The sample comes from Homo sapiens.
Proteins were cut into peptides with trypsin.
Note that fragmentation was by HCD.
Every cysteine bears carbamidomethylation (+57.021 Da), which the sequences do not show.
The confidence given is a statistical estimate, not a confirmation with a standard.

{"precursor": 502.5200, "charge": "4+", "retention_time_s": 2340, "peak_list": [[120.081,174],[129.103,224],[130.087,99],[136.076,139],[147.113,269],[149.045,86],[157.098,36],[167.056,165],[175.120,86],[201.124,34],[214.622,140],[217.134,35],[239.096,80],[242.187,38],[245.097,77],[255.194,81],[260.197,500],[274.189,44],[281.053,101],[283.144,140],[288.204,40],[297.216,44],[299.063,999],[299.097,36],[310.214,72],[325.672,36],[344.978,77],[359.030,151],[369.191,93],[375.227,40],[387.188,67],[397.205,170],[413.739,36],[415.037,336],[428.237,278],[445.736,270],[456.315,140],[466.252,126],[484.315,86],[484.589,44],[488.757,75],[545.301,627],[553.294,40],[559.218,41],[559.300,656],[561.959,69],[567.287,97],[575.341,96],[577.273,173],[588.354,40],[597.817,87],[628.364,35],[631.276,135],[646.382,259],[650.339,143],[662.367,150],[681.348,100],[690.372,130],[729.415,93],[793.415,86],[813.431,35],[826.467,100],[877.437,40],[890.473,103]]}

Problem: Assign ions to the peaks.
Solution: y1+ at 147.113, y2+ at 260.197, y3+ at 375.227, y5+ at 575.341, y6+ at 646.382, b3+ at 428.237, b3++ at 214.622, b7+ at 793.415, b7++ at 397.205, b8+ at 890.473, b8++ at 445.736, b10++ at 559.300, b12++ at 681.348, y1-H2O+ at 129.103, y1-NH3+ at 130.087, y2-H2O+ at 242.187, y6-H2O+ at 628.364, y7-CH4SO+ at 729.415, y8-CH4SO+ at 826.467, internal RDP at 369.191, internal ATVD at 387.188, internal PPNGPN at 577.273, internal PM(+15.99)ATVD at 631.276

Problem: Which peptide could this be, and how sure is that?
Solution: RRDPPNGPNLPM(+15.99)ATVDIK
Probability: 0.99
Could also be: nothing close